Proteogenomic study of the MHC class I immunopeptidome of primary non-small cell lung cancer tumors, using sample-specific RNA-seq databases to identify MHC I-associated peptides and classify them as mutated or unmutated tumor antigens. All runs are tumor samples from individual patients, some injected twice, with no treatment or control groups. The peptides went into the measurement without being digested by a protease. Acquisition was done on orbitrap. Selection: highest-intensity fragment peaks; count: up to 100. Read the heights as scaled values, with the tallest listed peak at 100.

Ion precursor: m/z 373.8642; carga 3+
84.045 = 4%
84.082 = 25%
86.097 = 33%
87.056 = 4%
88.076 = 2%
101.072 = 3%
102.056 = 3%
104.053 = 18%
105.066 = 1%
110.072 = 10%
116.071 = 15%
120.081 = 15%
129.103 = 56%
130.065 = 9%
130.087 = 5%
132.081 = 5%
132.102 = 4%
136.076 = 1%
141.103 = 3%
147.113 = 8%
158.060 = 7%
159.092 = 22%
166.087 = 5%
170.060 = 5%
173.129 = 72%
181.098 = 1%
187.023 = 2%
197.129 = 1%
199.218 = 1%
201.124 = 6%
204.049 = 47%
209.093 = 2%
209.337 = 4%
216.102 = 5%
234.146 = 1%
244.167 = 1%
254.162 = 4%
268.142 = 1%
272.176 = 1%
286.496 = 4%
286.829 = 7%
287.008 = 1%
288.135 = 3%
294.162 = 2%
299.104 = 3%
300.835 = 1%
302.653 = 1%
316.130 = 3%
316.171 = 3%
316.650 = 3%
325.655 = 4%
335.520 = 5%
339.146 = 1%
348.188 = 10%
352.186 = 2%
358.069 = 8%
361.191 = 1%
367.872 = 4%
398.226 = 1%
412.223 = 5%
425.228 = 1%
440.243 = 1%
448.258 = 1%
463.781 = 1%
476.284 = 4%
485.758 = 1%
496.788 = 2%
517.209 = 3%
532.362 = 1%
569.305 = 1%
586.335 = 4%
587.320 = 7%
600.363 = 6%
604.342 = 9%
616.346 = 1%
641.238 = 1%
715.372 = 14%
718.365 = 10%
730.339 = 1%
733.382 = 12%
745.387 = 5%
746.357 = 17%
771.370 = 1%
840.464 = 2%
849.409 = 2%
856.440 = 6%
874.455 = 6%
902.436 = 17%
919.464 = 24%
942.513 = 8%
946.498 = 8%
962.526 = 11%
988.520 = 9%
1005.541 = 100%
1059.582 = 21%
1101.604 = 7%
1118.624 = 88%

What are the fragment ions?
* 84.045 = imm(E-H2O)
* 84.082 = imm(K-NH3)
* 86.097 = imm(L/I)
* 101.072 = imm(Q)
* 102.056 = imm(E)
* 129.103 = y1-H2O
* 130.087 = y1-NH3
* 147.113 = y1
* 159.092 = imm(W)
* 166.087 = y4-NH3^2
* 173.129 = a2
* 201.124 = b2
* 234.146 = y2
* 294.162 = y6-NH3^2
* 348.188 = y4
* 476.284 = y5
* 586.335 = y6-H2O
* 587.320 = y6-NH3
* 604.342 = y6
* 715.372 = y7-H2O
* 733.382 = y7
* 902.436 = y8-NH3
* 919.464 = y8

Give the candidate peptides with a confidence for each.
{"SLWEQKGGSK": 0.99}

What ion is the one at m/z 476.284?
m/z 476.284, ion y5, the last 5 residues (KGGSK), charge 1+.

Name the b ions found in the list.
b2.

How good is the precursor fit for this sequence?
The m/z calculates to 373.8646, so the error is -1.1 ppm.

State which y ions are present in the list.
y1, y2, y4, y5, y6, y7 and y8.